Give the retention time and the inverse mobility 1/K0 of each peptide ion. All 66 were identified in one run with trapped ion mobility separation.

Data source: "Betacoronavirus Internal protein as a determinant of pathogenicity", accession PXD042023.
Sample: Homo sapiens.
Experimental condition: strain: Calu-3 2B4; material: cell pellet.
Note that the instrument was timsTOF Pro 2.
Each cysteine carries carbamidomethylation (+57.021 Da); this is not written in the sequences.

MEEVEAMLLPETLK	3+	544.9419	46.7	0.860
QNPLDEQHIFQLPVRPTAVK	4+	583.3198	40.1	0.953
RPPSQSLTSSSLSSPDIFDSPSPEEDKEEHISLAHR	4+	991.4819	35.5	1.116
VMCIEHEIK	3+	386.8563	19.8	0.730
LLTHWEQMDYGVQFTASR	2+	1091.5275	40.9	1.234
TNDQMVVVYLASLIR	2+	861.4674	55.0	1.103
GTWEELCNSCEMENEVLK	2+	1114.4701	41.8	1.222
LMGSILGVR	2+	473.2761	35.9	0.817
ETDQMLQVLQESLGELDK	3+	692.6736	54.3	0.941
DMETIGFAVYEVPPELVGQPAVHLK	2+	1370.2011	51.1	1.513
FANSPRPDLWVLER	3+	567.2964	39.8	0.810
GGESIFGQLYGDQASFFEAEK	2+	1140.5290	50.3	1.264
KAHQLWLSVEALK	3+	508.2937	33.0	0.853
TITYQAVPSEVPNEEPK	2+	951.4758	32.6	1.129
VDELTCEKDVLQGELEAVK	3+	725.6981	42.8	0.989
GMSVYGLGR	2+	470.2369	28.1	0.835
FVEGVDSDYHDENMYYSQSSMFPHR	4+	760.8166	37.3	0.998
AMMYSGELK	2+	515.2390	24.3	0.858
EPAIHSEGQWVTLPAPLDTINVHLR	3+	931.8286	46.7	1.062
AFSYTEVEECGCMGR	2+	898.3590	33.4	1.103
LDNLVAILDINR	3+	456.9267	48.6	0.786
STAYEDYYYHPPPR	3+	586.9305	25.7	0.865
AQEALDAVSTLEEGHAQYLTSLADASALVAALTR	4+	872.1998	56.8	1.116
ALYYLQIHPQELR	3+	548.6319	38.1	0.909
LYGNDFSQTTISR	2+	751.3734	29.6	1.022
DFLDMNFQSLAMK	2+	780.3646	51.2	1.064
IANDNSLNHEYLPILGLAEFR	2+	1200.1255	50.3	1.333
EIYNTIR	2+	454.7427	20.2	0.792
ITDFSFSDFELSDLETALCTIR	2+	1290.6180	57.5	1.376
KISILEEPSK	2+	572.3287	21.7	0.884
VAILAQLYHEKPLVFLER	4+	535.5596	46.1	0.872
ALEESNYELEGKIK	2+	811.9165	26.0	1.104
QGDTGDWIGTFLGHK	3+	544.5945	43.5	0.835
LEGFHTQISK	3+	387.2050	19.5	0.732
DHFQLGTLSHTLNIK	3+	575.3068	37.2	0.900
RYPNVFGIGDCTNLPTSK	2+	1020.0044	38.0	1.219
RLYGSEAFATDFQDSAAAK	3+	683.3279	33.8	0.981
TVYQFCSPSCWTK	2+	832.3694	36.6	1.062
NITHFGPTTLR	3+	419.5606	24.3	0.720
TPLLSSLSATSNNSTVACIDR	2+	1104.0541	40.5	1.232
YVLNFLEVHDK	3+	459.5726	38.9	0.776
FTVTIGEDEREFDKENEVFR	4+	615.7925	38.6	0.884
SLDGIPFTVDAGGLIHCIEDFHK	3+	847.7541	51.2	1.080
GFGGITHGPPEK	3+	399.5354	17.3	0.670
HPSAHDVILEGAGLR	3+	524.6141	26.2	0.843
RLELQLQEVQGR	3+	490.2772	28.9	0.798
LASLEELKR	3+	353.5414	21.9	0.729
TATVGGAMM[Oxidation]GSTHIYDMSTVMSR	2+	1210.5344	37.7	1.412
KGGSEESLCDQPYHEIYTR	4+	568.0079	24.6	0.856
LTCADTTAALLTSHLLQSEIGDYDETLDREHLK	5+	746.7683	48.6	0.983
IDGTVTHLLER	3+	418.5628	30.4	0.727
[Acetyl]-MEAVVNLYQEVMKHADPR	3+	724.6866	55.7	0.956
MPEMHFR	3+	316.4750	21.2	0.688
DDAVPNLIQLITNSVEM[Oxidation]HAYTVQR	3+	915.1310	56.5	1.067
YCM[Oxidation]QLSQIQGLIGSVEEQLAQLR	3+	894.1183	58.3	1.150
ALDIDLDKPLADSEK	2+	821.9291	36.6	1.092
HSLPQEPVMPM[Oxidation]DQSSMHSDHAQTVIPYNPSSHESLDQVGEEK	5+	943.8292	35.4	1.122
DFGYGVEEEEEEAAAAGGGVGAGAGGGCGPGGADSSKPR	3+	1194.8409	38.3	1.373
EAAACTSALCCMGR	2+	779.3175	24.9	1.014
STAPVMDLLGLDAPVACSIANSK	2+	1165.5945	52.4	1.300
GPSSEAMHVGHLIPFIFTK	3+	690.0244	43.4	0.970
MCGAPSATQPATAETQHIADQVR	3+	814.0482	39.0	1.048
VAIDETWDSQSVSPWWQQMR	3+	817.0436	48.5	0.941
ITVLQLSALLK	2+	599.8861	50.2	0.930
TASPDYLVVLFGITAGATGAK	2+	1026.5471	55.5	1.197
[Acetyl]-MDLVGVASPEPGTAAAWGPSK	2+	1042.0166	50.7	1.282